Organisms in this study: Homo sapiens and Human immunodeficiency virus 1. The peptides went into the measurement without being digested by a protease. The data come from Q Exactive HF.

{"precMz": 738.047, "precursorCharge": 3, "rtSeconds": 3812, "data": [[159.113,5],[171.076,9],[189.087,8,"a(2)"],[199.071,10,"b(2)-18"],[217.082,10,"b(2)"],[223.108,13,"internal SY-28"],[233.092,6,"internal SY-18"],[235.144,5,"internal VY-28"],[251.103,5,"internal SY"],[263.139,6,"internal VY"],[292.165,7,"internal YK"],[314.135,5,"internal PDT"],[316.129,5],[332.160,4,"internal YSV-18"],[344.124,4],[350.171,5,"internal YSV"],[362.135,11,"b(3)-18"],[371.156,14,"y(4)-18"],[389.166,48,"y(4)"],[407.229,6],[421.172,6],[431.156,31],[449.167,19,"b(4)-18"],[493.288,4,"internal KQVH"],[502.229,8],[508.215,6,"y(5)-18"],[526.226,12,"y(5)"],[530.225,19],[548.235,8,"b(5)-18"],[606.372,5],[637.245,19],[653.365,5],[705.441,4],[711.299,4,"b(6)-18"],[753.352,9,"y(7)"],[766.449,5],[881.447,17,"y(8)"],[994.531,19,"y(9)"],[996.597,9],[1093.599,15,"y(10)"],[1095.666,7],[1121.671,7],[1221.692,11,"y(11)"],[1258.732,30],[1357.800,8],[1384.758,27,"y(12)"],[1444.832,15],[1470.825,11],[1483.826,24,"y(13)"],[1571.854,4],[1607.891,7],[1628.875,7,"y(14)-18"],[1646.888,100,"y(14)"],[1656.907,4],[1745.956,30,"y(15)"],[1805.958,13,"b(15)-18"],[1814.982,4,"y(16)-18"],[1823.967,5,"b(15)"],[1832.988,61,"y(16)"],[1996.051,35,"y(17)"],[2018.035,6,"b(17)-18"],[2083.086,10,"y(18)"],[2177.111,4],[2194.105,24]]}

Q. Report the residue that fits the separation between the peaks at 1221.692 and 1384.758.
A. Gap 163.066: tyrosine (Y), residue mass 163.063.

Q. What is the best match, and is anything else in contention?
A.
- ESYSVYVYKVLKQVHPDTG: 0.99

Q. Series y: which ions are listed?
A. y4, y5, y7, y8, y9, y10, y11, y12, y13, y14, y15, y16, y17 and y18.

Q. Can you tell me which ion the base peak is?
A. Identity of m/z 1646.888: y(14) - the last 14 residues (YVYKVLKQVHPDTG), charge 1+.

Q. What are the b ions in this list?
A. b2 and b15.

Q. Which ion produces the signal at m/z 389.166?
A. The peak at m/z 389.166 is y(4): the last 4 residues (PDTG), charge 1+.